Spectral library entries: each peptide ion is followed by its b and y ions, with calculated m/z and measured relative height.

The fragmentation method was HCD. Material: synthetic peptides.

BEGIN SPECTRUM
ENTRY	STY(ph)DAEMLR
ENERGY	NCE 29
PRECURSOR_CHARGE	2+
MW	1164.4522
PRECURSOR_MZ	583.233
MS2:
    mz 175.119 int 0.280 annotation y1
    mz 189.087 int 0.220 annotation b2
    mz 288.203 int 0.120 annotation y2
    mz 419.243 int 0.190 annotation y3
    mz 539.717 int 0.280 annotation y8++
    mz 547.144 int 0.050 annotation b4
    mz 548.286 int 0.180 annotation y4
    mz 619.323 int 0.310 annotation y5
    mz 734.350 int 0.510 annotation y6
    mz 977.380 int 1.000 annotation y7
END SPECTRUM

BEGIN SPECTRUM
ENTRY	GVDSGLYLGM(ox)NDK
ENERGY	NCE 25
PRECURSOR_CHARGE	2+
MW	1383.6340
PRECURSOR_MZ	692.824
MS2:
    mz 147.113 int 0.020 annotation y1
    mz 157.097 int 0.250 annotation b2
    mz 262.140 int 0.030 annotation y2
    mz 272.124 int 0.170 annotation b3
    mz 359.156 int 0.090 annotation b4
    mz 376.183 int 0.070 annotation y3
    mz 416.178 int 0.090 annotation b5
    mz 523.218 int 0.070 annotation y4
    mz 529.262 int 0.190 annotation b6
    mz 557.266 int 0.040 annotation y10++
    mz 580.240 int 0.780 annotation y5
    mz 614.779 int 0.070 annotation y11++
    mz 664.314 int 0.070 annotation y12++
    mz 692.325 int 0.230 annotation b7
    mz 693.324 int 0.700 annotation y6
    mz 805.409 int 0.100 annotation b8
    mz 856.387 int 1.000 annotation y7
    mz 969.471 int 0.230 annotation y8
    mz 1009.466 int 0.020 annotation b10
    mz 1026.492 int 0.320 annotation y9
    mz 1113.525 int 0.240 annotation y10
    mz 1228.551 int 0.350 annotation y11
END SPECTRUM

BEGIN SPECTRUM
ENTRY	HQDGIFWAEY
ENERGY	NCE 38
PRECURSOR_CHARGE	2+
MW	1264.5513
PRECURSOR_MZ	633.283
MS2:
    mz 182.081 int 1.000 annotation y1
    mz 266.125 int 0.270 annotation b2
    mz 311.124 int 0.040 annotation y2
    mz 381.152 int 0.130 annotation b3
    mz 438.173 int 0.160 annotation b4
    mz 551.257 int 0.550 annotation b5
    mz 698.326 int 0.910 annotation b6
    mz 884.405 int 0.200 annotation b7
    mz 885.414 int 0.060 annotation y7
    mz 955.442 int 0.110 annotation b8
    mz 1084.485 int 0.030 annotation b9
END SPECTRUM

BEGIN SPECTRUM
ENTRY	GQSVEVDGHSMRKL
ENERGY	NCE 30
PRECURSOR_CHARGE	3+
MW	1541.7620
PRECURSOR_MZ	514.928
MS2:
    mz 132.102 int 0.020 annotation y1
    mz 186.087 int 0.290 annotation b2
    mz 260.197 int 0.030 annotation y2
    mz 273.119 int 0.050 annotation b3
    mz 386.218 int 0.030 annotation y6++
    mz 414.729 int 0.120 annotation y7++
    mz 416.298 int 0.030 annotation y3
    mz 472.243 int 0.100 annotation y8++
    mz 521.777 int 0.220 annotation y9++
    mz 547.338 int 0.030 annotation y4
    mz 586.298 int 0.500 annotation y10++
    mz 634.370 int 0.090 annotation y5
    mz 635.832 int 0.300 annotation y11++
    mz 679.348 int 1.000 annotation y12++
    mz 771.429 int 0.030 annotation y6
    mz 828.451 int 0.090 annotation y7
    mz 943.478 int 0.090 annotation y8
    mz 1042.546 int 0.030 annotation y9
    mz 1171.589 int 0.030 annotation y10
END SPECTRUM

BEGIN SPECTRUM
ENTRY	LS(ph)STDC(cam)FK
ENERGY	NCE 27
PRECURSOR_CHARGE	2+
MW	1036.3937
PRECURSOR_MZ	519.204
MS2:
    mz 147.113 int 0.420 annotation y1
    mz 281.090 int 0.310 annotation b2
    mz 294.181 int 0.180 annotation y2
    mz 335.647 int 0.070 annotation y5++
    mz 454.212 int 0.400 annotation y3
    mz 569.239 int 0.420 annotation y4
    mz 670.286 int 0.520 annotation y5
    mz 757.319 int 1.000 annotation y6
    mz 924.317 int 0.560 annotation y7
END SPECTRUM

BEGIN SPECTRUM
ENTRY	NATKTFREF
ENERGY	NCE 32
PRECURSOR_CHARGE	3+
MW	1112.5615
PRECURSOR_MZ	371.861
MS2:
    mz 166.086 int 0.240 annotation y1
    mz 186.087 int 0.040 annotation b2
    mz 414.224 int 0.110 annotation y6++
    mz 451.230 int 0.400 annotation y3
    mz 464.748 int 0.080 annotation y7++
    mz 500.267 int 0.020 annotation y8++
    mz 598.298 int 0.400 annotation y4
    mz 699.346 int 1.000 annotation y5
    mz 827.441 int 0.110 annotation y6
END SPECTRUM

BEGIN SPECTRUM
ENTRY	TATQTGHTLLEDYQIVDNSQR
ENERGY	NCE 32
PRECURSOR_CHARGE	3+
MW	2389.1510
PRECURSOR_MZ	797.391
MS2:
    mz 173.092 int 0.130 annotation b2
    mz 175.119 int 0.090 annotation y1
    mz 274.140 int 0.030 annotation b3
    mz 303.178 int 0.030 annotation y2
    mz 359.678 int 0.020 annotation y6++
    mz 390.210 int 0.060 annotation y3
    mz 402.198 int 0.010 annotation b4
    mz 456.233 int 0.020 annotation b9++
    mz 503.246 int 0.010 annotation b5
    mz 504.252 int 0.390 annotation y4
    mz 512.775 int 0.020 annotation b10++
    mz 577.296 int 0.040 annotation b11++
    mz 619.279 int 0.500 annotation y5
    mz 634.810 int 0.130 annotation b12++
    mz 697.326 int 0.060 annotation b7
    mz 716.341 int 0.040 annotation b13++
    mz 718.348 int 1.000 annotation y6
    mz 780.370 int 0.070 annotation b14++
    mz 798.374 int 0.140 annotation b8
    mz 831.432 int 0.620 annotation y7
    mz 836.912 int 0.020 annotation b15++
    mz 911.458 int 0.120 annotation b9
    mz 944.463 int 0.020 annotation y16++
    mz 959.490 int 0.200 annotation y8
    mz 1024.542 int 0.140 annotation b10
    mz 1109.540 int 0.020 annotation y19++
    mz 1122.554 int 0.050 annotation y9
    mz 1153.585 int 0.120 annotation b11
    mz 1237.581 int 0.050 annotation y10
    mz 1268.612 int 0.260 annotation b12
    mz 1366.623 int 0.030 annotation y11
    mz 1431.675 int 0.090 annotation b13
    mz 1479.707 int 0.010 annotation y12
    mz 1559.734 int 0.040 annotation b14
END SPECTRUM